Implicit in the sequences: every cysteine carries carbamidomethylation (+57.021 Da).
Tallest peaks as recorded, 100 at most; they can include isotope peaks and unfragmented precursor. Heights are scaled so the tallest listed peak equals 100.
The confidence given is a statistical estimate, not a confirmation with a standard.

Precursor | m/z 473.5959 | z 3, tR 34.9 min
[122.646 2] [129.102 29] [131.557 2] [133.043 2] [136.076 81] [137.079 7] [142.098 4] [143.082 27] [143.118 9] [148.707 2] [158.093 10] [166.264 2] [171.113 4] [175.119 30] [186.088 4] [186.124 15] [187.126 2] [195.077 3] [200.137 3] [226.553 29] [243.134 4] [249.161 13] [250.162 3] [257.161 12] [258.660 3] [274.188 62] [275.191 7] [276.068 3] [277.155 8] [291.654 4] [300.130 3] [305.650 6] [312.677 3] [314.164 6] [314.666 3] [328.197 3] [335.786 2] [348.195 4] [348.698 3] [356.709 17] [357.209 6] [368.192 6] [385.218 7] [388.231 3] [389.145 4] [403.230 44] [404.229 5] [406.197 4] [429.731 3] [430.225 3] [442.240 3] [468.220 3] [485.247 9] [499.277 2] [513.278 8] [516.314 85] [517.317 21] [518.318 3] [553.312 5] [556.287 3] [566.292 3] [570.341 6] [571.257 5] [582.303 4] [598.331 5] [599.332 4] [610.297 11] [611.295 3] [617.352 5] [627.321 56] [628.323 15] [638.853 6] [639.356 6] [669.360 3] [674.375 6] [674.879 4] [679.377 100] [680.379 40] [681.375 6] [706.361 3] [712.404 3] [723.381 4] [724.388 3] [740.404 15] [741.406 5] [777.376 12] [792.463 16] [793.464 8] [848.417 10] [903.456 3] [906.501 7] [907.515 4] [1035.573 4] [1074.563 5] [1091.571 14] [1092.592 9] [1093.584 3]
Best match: AAGKGQNLYIEVR
Confidence in the match: confident, 99%
Other candidates: none
Mods: none | Chemical formula: C62H103N19O19 | Calculated monoisotopic mass: 1417.7678 Da | Matched intensity: 74% | Backbone bonds with an ion: 11 of 12 | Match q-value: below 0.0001 | Taxon: Fervidobacterium pennivorans
What each peak is: Y immonium at 136.076, Y immonium iso1 at 137.079, b2 at 143.082, y1-NH3 at 158.093, y1 at 175.119, int. GQ at 186.088, int. GK at 186.124, int. GK iso1 at 187.126, int. IE at 243.134, int. LY-CO at 249.161, int. LY-CO iso1 at 250.162, y2-NH3 at 257.161, y4^2+ at 258.660, y2 at 274.188, y2 iso1 at 275.191, int. LY at 277.155, int. GQN at 300.130, b7-NH3^2+ at 305.650, b7^2+ at 314.164, b7^2+ iso1 at 314.666, b4 at 328.197, b5-NH3 at 368.192, b5 at 385.218, y3 at 403.230, y3 iso1 at 404.229, int. YIE at 406.197, b6 at 513.278, y4 at 516.314, y4 iso1 at 517.317, y4 iso2 at 518.318, b7-NH3 at 610.297, b7-NH3 iso1 at 611.295, b7 at 627.321, b7 iso1 at 628.323, y11^2+ at 638.853, y11^2+ iso1 at 639.356, y12^2+ at 674.375, y12^2+ iso1 at 674.879, y5 at 679.377, y5 iso1 at 680.379, b8-NH3 at 723.381, b8-NH3 iso1 at 724.388, b8 at 740.404, b8 iso1 at 741.406, y6 at 792.463, y6 iso1 at 793.464, y7 at 906.501, y9-NH3 at 1074.563

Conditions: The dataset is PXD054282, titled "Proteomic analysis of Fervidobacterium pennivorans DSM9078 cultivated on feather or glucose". The sample is from Fervidobacterium pennivorans DSM 9078. Recorded for this sample: strain: DSM 9078; genome: CP003260. Enzyme used for proteolysis: trypsin. Analysis was carried out on Orbitrap Exploris 480.